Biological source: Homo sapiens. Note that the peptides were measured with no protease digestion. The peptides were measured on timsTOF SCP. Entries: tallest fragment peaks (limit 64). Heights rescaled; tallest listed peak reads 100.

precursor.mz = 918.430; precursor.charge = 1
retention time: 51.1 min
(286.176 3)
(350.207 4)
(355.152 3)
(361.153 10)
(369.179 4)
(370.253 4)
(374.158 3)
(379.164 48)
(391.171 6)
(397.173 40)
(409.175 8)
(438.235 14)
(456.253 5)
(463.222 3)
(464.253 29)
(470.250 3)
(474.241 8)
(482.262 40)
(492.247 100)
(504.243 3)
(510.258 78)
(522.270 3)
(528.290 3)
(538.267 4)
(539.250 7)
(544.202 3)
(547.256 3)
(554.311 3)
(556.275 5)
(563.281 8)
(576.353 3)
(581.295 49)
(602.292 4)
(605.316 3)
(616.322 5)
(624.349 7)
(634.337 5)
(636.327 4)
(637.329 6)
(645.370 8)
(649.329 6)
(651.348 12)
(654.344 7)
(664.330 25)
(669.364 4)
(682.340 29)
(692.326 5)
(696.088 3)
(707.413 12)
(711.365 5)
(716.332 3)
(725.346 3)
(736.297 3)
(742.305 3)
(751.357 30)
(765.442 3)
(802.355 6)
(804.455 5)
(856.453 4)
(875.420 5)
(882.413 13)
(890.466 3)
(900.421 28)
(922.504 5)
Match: [-17.0265]-QPSTIATSM 0.99
Modified residues: cyclisation to pyroglutamate on the N-terminus
Chemical formula: C38H63N9O15S
Monoisotopic mass: 917.4164 Da
Matched intensity: 66%
Bond coverage: 4 of 8
From protein: Eukaryotic translation initiation factor 6 (EIF6, P56537)
Species: Homo sapiens
Order taken from the database: Q1-T4, S8-M9
Peak labels: 286.176 internal-TIA, 369.179 a(4), 379.164 b(4)-H2O, 391.171 y(4)-H2O, 397.173 b(4), 409.175 y(4), 482.262 a(5), 492.247 b(5)-H2O, 504.243 y(5)-H2O, 510.258 b(5), 563.281 b(6)-H2O, 581.295 b(6), 654.344 a(7), 664.330 b(7)-H2O, 682.340 b(7), 692.326 y(7)-H2O, 751.357 b(8)-H2O, 900.421 precursor-H2O